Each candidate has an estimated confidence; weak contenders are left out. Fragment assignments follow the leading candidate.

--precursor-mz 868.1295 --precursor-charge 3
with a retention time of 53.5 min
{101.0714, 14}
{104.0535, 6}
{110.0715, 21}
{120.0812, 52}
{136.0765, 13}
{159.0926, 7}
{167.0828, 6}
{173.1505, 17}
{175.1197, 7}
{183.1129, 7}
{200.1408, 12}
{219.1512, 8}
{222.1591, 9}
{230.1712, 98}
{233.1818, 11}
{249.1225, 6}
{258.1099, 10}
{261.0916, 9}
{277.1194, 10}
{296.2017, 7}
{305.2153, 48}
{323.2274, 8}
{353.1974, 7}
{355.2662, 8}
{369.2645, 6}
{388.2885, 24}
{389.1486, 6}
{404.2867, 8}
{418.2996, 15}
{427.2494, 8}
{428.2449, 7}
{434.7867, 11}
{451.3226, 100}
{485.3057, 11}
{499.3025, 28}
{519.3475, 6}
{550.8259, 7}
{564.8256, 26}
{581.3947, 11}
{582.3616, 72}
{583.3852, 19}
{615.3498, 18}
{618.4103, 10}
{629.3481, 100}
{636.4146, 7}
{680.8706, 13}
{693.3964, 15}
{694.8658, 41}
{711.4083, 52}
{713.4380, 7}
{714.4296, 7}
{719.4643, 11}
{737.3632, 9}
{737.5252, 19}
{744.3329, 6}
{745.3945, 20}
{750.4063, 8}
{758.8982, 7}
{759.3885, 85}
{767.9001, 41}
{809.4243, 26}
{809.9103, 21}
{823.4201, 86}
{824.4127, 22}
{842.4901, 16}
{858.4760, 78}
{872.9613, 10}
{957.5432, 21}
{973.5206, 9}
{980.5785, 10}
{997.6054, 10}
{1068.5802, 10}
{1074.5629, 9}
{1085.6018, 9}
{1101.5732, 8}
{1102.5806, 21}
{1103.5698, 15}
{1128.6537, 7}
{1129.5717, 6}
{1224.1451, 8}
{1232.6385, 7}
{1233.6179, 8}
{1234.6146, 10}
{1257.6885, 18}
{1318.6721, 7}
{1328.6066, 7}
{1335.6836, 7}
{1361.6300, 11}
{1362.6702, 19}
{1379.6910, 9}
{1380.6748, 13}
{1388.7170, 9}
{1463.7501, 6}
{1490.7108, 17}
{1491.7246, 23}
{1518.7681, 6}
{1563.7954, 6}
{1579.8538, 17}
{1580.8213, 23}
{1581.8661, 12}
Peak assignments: y1+ +K(+304.21) = 451.3226, y2+ +M = 582.3616, y3+ +E = 711.4083, y4+ +F = 858.4760, y5+ +V = 957.5432, y6+ +Q = 1085.6018, b1+ +(+304.21)-K(+304.21) = 737.5252, b1++ = 369.2645, b2++ +M = 434.7867, b3+ +E = 997.6054, b3++ = 499.3025, b4+ +M = 1128.6537, b4++ = 564.8256, b5+ +E = 1257.6885, b5++ = 629.3481, b6+ +M = 1388.7170, b6++ = 694.8658, b7++ +E = 759.3885, b8++ +Q = 823.4201, b9++ +V = 872.9613, y3-H2O+ = 693.3964, y6-NH3+ = 1068.5802, b3-NH3+ = 980.5785, int(FE-CO) = 249.1225, int(EQ) = 258.1099, int(ME) = 261.0916, int(FE) = 277.1194, int(MEQ) = 389.1486, immonium Q = 101.0714, immonium M = 104.0535, immonium F = 120.0812, whole tag = 305.2153
Candidate: (+304.21)-K(+304.21)MEMEMEQVFEMK(+304.21) (prob. 0.99)
Mods: a TMTpro tag on the N-terminus, a TMTpro tag on K1 and a TMTpro tag on K13; Elemental formula: C95[13C]21H191N19[15N]6O32S4; Calculated monoisotopic mass: 2601.3496 Da; Error: +6.5 ppm; Intensity explained: 52%; Backbone bonds with an ion: 12 of 12; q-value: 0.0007; Protein's organism: Mus musculus

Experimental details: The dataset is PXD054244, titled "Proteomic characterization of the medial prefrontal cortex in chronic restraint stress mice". The biological source of the sample is Mus musculus. Chronic restraint stress was used to model depression in mice, and proteins of the medial prefrontal cortex were compared between stressed and control mice by TMT-labelled quantitative proteomics. Differential proteins were analysed for functional enrichment, pointing to synaptic function, autophagy and Wnt2b/beta-catenin signalling. Sample conditions: material: medial prefrontal cortex. The digesting enzyme was trypsin. Which instrument? Orbitrap Fusion Lumos.